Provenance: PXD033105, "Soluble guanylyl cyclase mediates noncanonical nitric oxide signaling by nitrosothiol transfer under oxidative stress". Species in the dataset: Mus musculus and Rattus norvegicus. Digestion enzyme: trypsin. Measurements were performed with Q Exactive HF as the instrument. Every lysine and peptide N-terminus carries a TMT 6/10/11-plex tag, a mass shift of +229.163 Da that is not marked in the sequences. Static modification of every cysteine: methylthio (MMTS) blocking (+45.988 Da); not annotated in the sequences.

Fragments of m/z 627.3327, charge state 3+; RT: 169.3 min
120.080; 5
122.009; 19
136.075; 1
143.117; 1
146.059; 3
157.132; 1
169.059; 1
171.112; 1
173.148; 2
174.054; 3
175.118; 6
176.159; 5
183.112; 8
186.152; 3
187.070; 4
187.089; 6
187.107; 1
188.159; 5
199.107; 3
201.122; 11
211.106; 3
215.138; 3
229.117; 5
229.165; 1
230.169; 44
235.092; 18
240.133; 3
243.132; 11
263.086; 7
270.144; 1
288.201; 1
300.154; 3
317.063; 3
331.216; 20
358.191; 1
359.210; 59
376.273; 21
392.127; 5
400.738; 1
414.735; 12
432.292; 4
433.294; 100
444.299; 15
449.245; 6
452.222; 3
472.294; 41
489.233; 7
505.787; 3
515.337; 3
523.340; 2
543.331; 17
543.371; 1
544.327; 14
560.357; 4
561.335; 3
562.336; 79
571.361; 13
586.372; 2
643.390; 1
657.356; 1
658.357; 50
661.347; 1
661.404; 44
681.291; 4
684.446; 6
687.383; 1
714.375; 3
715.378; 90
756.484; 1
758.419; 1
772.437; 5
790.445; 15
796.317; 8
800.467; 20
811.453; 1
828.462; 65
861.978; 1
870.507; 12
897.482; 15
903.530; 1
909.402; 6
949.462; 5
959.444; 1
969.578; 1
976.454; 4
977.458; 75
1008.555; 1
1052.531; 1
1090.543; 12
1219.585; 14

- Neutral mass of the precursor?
  1878.976 Da [(m/z − 1.00728) × 3].

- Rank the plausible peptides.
  EIADGLCLEVEGK [very strong, 99%]

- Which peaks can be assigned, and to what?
  y2	433.294
b5	715.378
y3	562.336
b7	977.458
b6	828.462
b1	359.210
b4	658.357
y4	661.404
cleaved tag	230.169
b2	472.294
y1	376.273
a6	800.467
a1	331.216
int(LC-CO)	235.092
b3	543.331
y5	790.445
a2	444.299
b9	1219.585
y3-H2O	544.327
b8	1090.543
int(LE)	243.132
int(EV-CO)	201.122
int(LC)	263.086
int(CLE)	392.127
y5-H2O	772.437
int(EV)	229.117
a7	949.462
int(AD)	187.070
int(LE-CO)	215.138
int(EV-H2O)	211.106
a3	515.337
int(IAD)	300.154
int(GL)	171.112
b7-H2O	959.444
int(GL-CO)	143.117
y4-H2O	643.390
y7	1052.531
y6	903.530
a5	687.383

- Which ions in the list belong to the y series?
  y1, y2, y3, y4, y5, y6 and y7.

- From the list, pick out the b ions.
  b1, b2, b3, b4, b5, b6, b7, b8 and b9.

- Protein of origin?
  Translationally-controlled tumor protein (Tpt1, P63028, Mus musculus), residues 22 to 34 (shared; other genes: 4).